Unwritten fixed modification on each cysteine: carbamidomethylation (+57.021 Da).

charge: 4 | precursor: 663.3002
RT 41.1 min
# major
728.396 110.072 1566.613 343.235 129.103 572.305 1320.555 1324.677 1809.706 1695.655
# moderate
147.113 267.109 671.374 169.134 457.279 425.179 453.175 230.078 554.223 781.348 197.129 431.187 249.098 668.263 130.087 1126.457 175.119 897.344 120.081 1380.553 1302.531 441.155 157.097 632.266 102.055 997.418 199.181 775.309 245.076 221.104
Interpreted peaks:
y1+ +K: 147.113
y3+ +PV: 343.235
y4+ +N: 457.279
y5+ +D: 572.305
y6+ +V: 671.374
y7+ +G: 728.396
b4+: 453.175
b5+ +T: 554.223
b6+ +N: 668.263
b7+ +L: 781.348
b9+ +TD: 997.418
b10+ +E: 1126.457
b11++ +H: 632.266
b12+ +G: 1320.555
b14+ +MD: 1566.613
b15+ +E: 1695.655
b16+ +N: 1809.706
y1-H2O+: 129.103
y1-NH3+: 130.087
b12-H2O+: 1302.531
b14-NH3++: 775.309
a4+: 425.179
int GV: 157.097
int PV-CO: 169.134
int PV: 197.129
int DN: 230.078
int DE: 245.076
int EH-H2O: 249.098
int EH: 267.109
int HGMD: 441.155
immonium E: 102.055
immonium H: 110.072
Possible sequences:
* ADEHTNLTDEHGMDENIGVDNPVK	very strong, 99%
PTMs: none
Chemical formula: C108H168N32O44S
Monoisotopic mass: 2649.1613 Da
Explained intensity: 89%
Backbone bonds with an ion: 17 of 23
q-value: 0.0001
Protein match: Flagellar protein FliL (HMPREF9195_01567, A0AA87NLV5)
Neutral mass: 2649.172 Da
Stretches of unproven order: A1-H4, T8-D9, M13-D14, P22-V23

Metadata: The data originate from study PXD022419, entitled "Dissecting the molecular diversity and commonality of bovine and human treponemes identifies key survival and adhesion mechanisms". Recorded for this sample: organism: Treponema sp. T19; material: cell pellet. Protease: trypsin. The instrument used was Q Exactive.